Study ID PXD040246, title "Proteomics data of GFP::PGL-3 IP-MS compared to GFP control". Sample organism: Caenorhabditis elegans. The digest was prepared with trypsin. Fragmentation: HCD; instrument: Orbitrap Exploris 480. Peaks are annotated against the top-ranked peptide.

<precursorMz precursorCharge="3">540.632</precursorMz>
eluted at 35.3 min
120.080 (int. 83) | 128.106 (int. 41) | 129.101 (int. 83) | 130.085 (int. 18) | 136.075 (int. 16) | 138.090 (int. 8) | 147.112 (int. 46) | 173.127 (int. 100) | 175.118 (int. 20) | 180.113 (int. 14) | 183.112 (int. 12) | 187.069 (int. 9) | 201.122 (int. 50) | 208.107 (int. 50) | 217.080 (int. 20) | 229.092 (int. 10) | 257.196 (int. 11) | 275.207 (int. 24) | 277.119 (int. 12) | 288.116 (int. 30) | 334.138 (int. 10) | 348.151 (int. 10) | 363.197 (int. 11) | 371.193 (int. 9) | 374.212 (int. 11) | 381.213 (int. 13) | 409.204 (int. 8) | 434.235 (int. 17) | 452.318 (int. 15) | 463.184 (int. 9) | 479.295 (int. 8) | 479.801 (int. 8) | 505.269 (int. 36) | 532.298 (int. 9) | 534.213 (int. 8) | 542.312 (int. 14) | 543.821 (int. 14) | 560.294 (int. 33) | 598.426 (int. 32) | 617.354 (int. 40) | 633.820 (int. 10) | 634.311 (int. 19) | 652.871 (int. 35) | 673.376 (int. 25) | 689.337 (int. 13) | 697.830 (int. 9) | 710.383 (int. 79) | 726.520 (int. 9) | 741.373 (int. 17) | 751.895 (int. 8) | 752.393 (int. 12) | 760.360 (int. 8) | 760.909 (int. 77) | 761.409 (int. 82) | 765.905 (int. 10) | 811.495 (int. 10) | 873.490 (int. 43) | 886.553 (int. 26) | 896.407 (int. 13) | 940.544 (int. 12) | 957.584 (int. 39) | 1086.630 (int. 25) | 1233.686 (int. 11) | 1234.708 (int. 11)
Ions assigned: 147.112 is y1 +K | 275.207 is y2 +K | 598.426 is y5 +PLL | 726.520 is y6 +K | 886.553 is y7 +C[+57.0215] | 957.584 is y8 +A | 479.295 is y8²⁺ | 1086.630 is y9 +E | 543.821 is y9²⁺ | 1233.686 is y10 +F | 617.354 is y10²⁺ | 652.871 is y11²⁺ +A | 710.383 is y12²⁺ +D | 760.909 is y13²⁺ +T | 201.122 is b2 +VT | 129.101 is y1-H2O | 130.085 is y1-NH3 | 257.196 is y2-H2O | 751.895 is y13-H2O²⁺ | 752.393 is y13-NH3²⁺ | 183.112 is b2-H2O | 173.127 is a2 | 187.069 is int(DA) | 217.080 is int(TD) | 277.119 is int(FE) | 288.116 is int(TDA) | 334.138 is int(DAF) | 348.151 is int(AFE) | 452.318 is int(KPLL) | 120.080 is immonium F | 479.801 is y8²⁺ 13C | 761.409 is y13²⁺ 13C
Peptide matches:
1. VTDAFEAC[+57.0215]KPLLKK (confidence 99%)
Molecular formula: C73H122N18O21S
Calculated monoisotopic mass: 1618.8753 Da
Share of listed intensity explained: 66%
Bonds covered: 11 of 13
Protein: Guanyl-specific ribonuclease pgl-3 (pgl-3, G5EBV6)
Taxon: Caenorhabditis elegans
Precursor neutral mass: 1618.874 Da